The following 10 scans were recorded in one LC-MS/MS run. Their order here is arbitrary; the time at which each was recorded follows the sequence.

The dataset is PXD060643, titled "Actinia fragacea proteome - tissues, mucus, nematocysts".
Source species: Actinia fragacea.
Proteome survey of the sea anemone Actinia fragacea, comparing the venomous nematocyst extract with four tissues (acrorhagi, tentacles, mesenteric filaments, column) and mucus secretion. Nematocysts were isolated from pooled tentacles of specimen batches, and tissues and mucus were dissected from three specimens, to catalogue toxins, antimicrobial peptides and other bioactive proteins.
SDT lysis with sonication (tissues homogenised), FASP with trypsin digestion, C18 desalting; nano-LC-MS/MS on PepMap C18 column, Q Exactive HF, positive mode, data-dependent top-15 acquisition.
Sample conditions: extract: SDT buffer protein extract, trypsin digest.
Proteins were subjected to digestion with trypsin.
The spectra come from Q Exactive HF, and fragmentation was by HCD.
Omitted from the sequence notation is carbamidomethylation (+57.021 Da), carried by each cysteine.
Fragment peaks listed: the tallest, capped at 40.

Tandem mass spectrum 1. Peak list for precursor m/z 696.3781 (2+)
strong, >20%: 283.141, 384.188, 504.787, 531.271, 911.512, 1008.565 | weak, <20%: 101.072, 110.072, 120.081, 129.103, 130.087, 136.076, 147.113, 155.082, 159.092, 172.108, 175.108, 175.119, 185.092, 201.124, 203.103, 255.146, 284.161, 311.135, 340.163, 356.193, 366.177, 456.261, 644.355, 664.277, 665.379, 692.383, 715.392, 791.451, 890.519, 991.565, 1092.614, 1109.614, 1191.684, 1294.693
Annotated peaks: 101.072 Q immonium; 155.082 b2; 175.119 y1; 255.146 a3; 283.141 b3; 356.193 a4; 366.177 b4-H2O; 384.188 b4; 456.261 y9++; 504.787 y10++; 531.271 y5; 644.355 y6; 715.392 y7; 911.512 y9; 1008.565 y10; 1109.614 y11; 1294.693 y13
Suggested sequence: PGQTPPVALPGMAR
Estimated probability: 99%
RT (min): 45.5

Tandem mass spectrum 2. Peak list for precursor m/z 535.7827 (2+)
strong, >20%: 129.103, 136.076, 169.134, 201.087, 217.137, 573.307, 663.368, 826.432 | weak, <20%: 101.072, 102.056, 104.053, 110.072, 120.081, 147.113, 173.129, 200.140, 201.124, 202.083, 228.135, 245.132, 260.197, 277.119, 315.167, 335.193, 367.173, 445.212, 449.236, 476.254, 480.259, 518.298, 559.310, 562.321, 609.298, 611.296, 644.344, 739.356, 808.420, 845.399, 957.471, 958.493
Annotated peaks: 104.053 M immonium; 129.103 y1-H2O; 136.076 Y immonium; 147.113 y1; 200.140 int. LN-CO; 217.137 a2; 228.135 int. LN; 245.132 b2; 335.193 y3; 449.236 y4; 562.321 y5; 663.368 y6; 808.420 y7-H2O; 826.432 y7; 957.471 y8
Suggested sequence: LMYTLNTSK
Estimated probability: 99%
RT (min): 32.1

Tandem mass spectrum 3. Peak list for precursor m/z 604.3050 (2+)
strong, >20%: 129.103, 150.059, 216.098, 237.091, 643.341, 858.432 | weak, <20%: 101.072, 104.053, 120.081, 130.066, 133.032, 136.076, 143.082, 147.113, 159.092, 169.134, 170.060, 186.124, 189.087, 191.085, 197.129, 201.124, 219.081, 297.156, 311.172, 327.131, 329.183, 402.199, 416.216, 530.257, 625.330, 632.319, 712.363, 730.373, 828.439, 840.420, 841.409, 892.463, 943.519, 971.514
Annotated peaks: 101.072 Q immonium; 104.053 M immonium; 150.059 y1; 186.124 b2; 201.124 int. LS; 216.098 int. SQ; 219.081 y2-H2O; 237.091 y2; 297.156 b3-H2O; 311.172 int. SQL-H2O; 329.183 int. SQL; 402.199 b4; 416.216 int. SQLS; 530.257 b5; 625.330 b6-H2O; 643.341 b6; 712.363 b7-H2O; 730.373 b7; 840.420 b8-H2O; 841.409 b8-NH3; 858.432 b8; 943.519 a9; 971.514 b9
Suggested sequence: GKESQLSQISM
Estimated probability: 99%
RT (min): 33.3

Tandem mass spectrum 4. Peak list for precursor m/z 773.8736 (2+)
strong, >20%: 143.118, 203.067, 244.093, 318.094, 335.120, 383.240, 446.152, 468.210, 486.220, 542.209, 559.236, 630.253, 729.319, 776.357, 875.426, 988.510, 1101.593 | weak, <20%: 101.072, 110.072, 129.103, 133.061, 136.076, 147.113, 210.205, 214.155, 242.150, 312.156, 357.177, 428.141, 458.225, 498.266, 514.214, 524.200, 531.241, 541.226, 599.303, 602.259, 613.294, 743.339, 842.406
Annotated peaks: 101.072 Q immonium; 110.072 H immonium; 129.103 y1-H2O; 136.076 Y immonium; 147.113 y1; 203.067 b2; 214.155 int. QL-CO; 242.150 int. QL; 244.093 int. DQ; 318.094 b3; 357.177 int. DQL; 383.240 y3; 428.141 b4-H2O; 446.152 b4; 498.266 y4; 531.241 a5; 541.226 b5-H2O; 542.209 b5-NH3; 559.236 b5; 613.294 y5; 776.357 y6; 875.426 y7; 988.510 y8; 1101.593 y9
Suggested sequence: SDDQLIVYDDHVK
Estimated probability: 99%
RT (min): 34.6

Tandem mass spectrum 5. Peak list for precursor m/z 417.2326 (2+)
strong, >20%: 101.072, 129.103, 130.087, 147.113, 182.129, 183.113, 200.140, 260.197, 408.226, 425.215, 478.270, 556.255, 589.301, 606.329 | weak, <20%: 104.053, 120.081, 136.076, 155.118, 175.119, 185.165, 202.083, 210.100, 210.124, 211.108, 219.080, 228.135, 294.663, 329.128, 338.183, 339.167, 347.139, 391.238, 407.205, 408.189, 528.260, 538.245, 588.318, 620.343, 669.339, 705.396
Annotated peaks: 101.072 a1; 104.053 M immonium; 200.140 a2; 210.124 b2-H2O; 211.108 b2-NH3; 219.080 int. SM; 228.135 b2; 260.197 y2; 294.663 y6-H2O++; 338.183 b4-H2O; 339.167 b4-NH3; 347.139 int. AGSM; 391.238 y3; 408.226 p-H2O++; 425.215 b5-H2O; 478.270 y4; 556.255 b6-H2O; 588.318 y6-H2O; 589.301 y6-NH3; 606.329 y6; 705.396 y7
Suggested sequence: QVAGSMKL
Estimated probability: 99%
RT (min): 15.4

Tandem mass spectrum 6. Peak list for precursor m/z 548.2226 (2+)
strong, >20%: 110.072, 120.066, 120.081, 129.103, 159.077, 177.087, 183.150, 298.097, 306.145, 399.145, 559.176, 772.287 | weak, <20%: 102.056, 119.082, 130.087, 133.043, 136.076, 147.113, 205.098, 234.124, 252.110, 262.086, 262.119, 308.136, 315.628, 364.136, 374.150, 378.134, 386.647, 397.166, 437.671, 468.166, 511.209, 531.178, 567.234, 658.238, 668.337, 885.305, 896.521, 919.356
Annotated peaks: 102.056 y1-H2O; 110.072 H immonium; 120.066 y1; 120.081 F immonium; 133.043 C(cam) immonium; 159.077 y2-H2O; 177.087 y2; 205.098 int. FG; 234.124 int. NF-CO; 262.086 b2; 262.119 int. NF; 298.097 int. CH; 306.145 y3-H2O; 374.150 int. CVN; 378.134 b6-NH3++; 386.647 b6++; 397.166 int. HCV; 399.145 b3; 511.209 int. HCVN; 531.178 a4; 559.176 b4; 658.238 b5; 772.287 b6; 919.356 b7
Suggested sequence: TCHCVNFGT
Estimated probability: 99%
RT (min): 20.4

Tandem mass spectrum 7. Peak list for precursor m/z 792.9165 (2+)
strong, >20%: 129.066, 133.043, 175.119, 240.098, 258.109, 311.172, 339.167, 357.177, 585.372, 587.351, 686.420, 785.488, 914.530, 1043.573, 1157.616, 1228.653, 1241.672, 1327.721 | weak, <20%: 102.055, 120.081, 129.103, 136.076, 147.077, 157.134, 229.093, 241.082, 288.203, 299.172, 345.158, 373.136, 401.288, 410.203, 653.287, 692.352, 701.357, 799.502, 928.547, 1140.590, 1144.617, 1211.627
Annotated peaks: 102.055 a1; 175.119 y1; 240.098 b2-H2O; 241.082 b2-NH3; 258.109 b2; 288.203 y2; 299.172 int. QVA; 339.167 b3-H2O; 357.177 b3; 373.136 int. NEE; 401.288 y3; 410.203 b4-H2O; 587.351 y5; 653.287 b6-H2O; 686.420 y6; 785.488 y7; 914.530 y8; 1043.573 y9; 1140.590 y10-NH3; 1157.616 y10; 1211.627 y11-NH3; 1228.653 y11; 1327.721 y12
Suggested sequence: EQVANEEVVGELLR
Estimated probability: 99%
RT (min): 57.0

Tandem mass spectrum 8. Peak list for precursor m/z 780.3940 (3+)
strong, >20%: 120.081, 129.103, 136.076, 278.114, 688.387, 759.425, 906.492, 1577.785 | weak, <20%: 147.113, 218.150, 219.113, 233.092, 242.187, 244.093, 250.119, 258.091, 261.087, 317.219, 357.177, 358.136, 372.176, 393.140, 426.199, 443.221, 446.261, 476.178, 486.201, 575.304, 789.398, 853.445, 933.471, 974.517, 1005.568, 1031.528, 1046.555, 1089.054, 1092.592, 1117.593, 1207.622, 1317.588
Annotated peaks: 120.081 F immonium; 129.103 y1-H2O; 136.076 Y immonium; 147.113 y1; 218.150 y2; 219.113 int. FA; 242.187 int. LK; 244.093 int. DGA; 250.119 a2; 258.091 int. PC; 261.087 b2-NH3; 278.114 b2; 317.219 y3; 357.177 int. DGAL; 358.136 int. NDGA; 372.176 int. LEE; 393.140 b3; 446.261 y4; 476.178 int. CIDS; 486.201 int. PCID; 575.304 y5; 688.387 y6; 759.425 y7; 789.398 y14++; 853.445 y15++; 906.492 y8; 1005.568 y9; 1031.528 y19++; 1092.592 y10; 1207.622 y11; 1317.588 b12-NH3; 1577.785 y14
Suggested sequence: YNDGALKPCIDSVFALEEVAK
Estimated probability: 99%
RT (min): 68.2

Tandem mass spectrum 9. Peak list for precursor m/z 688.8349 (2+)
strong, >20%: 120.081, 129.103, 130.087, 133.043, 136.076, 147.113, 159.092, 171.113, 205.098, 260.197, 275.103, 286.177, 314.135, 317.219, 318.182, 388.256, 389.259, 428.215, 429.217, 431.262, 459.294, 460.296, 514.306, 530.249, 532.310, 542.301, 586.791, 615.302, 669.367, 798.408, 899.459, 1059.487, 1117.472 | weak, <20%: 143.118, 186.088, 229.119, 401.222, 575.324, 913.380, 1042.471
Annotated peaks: 120.081 F immonium; 129.103 y1-H2O; 130.087 y1-NH3; 133.043 C(cam) immonium; 143.118 int. GL-CO; 147.113 y1; 171.113 int. GL; 205.098 b2; 260.197 y2; 318.182 b3; 431.262 y4; 530.249 y9++; 532.310 y5; 586.791 y10++; 615.302 y11++; 669.367 y6; 798.408 y7; 899.459 y8; 1042.471 y9-NH3; 1059.487 y9; 1117.472 b10
Suggested sequence: FGLCTEHTGNLK
Estimated probability: 99%
RT (min): 24.5

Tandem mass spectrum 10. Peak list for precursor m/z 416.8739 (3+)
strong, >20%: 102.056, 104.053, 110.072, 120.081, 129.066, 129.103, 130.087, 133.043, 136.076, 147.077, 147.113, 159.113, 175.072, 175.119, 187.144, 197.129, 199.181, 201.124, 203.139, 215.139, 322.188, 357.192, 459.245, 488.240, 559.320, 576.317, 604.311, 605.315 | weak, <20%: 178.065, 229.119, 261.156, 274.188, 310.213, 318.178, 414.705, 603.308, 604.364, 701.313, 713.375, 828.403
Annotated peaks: 110.072 H immonium; 120.081 F immonium; 129.103 y1-H2O; 130.087 y1-NH3; 133.043 C(cam) immonium; 147.077 a2; 147.113 y1; 175.072 b2; 357.192 y6++; 414.705 y7++; 488.240 y8++; 576.317 y5; 713.375 y6; 828.403 y7
Suggested sequence: SSVFDHGCIVK
Estimated probability: 99%
RT (min): 27.0